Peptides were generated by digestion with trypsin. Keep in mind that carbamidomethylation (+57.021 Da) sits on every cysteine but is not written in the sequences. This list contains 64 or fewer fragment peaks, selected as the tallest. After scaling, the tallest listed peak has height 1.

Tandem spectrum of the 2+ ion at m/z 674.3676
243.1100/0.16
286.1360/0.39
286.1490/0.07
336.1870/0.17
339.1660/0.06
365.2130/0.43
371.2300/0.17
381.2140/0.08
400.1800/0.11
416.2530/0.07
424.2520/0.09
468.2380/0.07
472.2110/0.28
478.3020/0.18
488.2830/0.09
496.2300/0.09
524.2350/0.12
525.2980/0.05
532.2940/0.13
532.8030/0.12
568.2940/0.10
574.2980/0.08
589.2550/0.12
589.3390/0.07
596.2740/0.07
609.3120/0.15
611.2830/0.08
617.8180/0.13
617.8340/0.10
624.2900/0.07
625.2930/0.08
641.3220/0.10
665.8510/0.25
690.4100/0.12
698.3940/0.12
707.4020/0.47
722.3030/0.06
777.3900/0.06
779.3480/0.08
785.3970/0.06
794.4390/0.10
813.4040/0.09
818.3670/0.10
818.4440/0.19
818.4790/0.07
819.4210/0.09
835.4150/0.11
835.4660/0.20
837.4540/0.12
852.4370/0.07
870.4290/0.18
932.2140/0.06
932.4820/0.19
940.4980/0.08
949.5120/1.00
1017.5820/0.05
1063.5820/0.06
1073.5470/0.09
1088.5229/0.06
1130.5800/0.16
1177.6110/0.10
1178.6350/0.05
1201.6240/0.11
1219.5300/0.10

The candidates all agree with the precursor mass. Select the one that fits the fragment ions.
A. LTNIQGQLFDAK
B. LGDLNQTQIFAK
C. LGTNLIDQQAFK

Answer: B
b and y ions matched: 3 for A, 12 for B and 4 for C.

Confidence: 99%
Matched peaks:
ion	m/z
y(8)	949.5120
y(6)	707.4020
y(3)	365.2130
b(3)	286.1360
internal NQTQ	472.2110
prec-NH3^2	665.8510
y(7)	835.4660
y(7)-NH3	818.4440
y(8)-NH3	932.4820
y(4)	478.3020
b(8)	870.4290
internal NQ	243.1100
b(10)	1130.5800
y(11)-NH3^2	609.3120
y(11)^2	617.8180
b(11)	1201.6240
internal GDLN	400.1800
y(10)	1177.6110
b(6)	641.3220
b(4)-H2O	381.2140
b(8)-H2O	852.4370
b(6)-NH3	624.2900
y(5)-NH3	589.3390